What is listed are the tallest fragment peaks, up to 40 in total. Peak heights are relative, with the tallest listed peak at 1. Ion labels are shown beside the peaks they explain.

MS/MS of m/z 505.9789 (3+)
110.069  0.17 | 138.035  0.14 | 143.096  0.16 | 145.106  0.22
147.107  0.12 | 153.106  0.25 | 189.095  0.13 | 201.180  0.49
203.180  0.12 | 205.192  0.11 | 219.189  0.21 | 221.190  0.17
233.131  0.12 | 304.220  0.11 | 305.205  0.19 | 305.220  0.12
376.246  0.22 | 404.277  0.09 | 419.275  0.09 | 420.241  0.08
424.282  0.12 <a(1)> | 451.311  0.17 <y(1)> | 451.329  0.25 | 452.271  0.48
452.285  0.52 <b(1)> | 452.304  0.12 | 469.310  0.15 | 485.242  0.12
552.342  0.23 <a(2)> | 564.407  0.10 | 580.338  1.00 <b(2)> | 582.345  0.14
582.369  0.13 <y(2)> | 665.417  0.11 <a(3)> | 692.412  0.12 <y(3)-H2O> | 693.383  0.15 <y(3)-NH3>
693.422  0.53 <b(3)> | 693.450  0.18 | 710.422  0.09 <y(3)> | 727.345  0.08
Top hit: [iTRAQ8plex]-FQLLQMK[iTRAQ8plex]
Match confidence: confident
Modified residues: an iTRAQ 8-plex tag on the N-terminus and an iTRAQ 8-plex tag on K7 | Chemical formula: C56[13C]14H118N16[15N]2O16S | Monoisotopic mass: 1514.9104 Da | Precursor error: +2.9 ppm | Intensity explained: 39% | Bond coverage: 6 of 6 | Order not shown by the fragments: none

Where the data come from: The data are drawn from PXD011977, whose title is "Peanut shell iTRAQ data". Sample: Arachis hypogaea. Experimental condition: run type: fraction series; material: shell; extract: high-pH reversed-phase peptide fraction; itraq channels: mixed treatment conditions. Protein cleavage by trypsin. Data acquired on TripleTOF 5600.